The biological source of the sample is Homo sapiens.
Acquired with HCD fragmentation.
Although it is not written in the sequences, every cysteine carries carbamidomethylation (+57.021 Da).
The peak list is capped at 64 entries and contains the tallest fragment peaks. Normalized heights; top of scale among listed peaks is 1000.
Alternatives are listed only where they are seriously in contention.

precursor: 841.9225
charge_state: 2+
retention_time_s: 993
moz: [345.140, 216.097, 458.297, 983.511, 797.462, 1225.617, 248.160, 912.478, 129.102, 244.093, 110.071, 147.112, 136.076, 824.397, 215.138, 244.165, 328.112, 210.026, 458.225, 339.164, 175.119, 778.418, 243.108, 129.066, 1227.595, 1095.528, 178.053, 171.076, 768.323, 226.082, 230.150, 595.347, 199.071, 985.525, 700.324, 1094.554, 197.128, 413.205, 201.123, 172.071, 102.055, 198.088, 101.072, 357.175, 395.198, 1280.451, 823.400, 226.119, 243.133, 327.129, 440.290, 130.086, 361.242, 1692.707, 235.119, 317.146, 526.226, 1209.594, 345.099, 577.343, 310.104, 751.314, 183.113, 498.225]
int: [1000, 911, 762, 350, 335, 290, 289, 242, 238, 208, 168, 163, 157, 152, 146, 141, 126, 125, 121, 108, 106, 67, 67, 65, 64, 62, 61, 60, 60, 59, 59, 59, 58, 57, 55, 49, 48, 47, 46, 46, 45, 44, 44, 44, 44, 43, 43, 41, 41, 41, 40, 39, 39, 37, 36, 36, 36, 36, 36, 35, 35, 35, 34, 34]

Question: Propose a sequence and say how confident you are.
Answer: TNEINQADTTHPLTK (firm)

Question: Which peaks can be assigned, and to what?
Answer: 147.112 [y1], 248.160 [y2], 361.242 [y3], 458.297 [y4], 912.478 [y8], 983.511 [y9], 1225.617 [y11], 216.097 [b2], 345.140 [b3], 458.225 [b4], 700.324 [b6], 129.102 [y1-H2O], 130.086 [y1-NH3], 230.150 [y2-H2O], 440.290 [y4-H2O], 577.343 [y5-H2O], 1094.554 [y10-NH3], 198.088 [b2-H2O], 199.071 [b2-NH3], 327.129 [b3-H2O], 328.112 [b3-NH3], 317.146 [a3], 197.128 [internal LT-H2O], 215.138 [internal LT], 226.082 [internal NE-H2O], 235.119 [internal HP], 243.108 [internal NQ], 243.133 [internal EI], 244.093 [internal NE], 339.164 [internal NEI-H2O], 357.175 [internal NEI], 101.072 [Q immonium], 102.055 [E immonium], 110.071 [H immonium]

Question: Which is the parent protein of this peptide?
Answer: Exportin-7 (XPO7, Q9UIA9), residues 159 to 173.

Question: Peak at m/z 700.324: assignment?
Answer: The peak at m/z 700.324 belongs to b6, i.e. the first 6 residues (TNEINQ), charge 1+.